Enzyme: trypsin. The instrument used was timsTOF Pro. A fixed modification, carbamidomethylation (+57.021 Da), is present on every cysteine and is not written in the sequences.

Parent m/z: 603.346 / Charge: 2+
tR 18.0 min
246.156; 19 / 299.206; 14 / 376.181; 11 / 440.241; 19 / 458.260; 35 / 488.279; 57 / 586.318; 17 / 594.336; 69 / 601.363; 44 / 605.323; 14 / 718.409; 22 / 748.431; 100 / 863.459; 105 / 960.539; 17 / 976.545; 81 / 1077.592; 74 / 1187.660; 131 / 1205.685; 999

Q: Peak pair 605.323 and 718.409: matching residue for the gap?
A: The interval measures 113.086 and matches leucine or isoleucine (L/I), residue mass 113.084.

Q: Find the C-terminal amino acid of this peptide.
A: Arginine [R].

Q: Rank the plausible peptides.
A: KTLDFILEAR (0.99)

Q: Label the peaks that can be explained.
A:
246.156  y2
488.279  y4
601.363  y5
748.431  y6
863.459  y7
976.545  y8
1077.592  y9
458.260  b4
605.323  b5
718.409  b6
960.539  b8
594.336  parent-H2O²⁺
1205.685  parent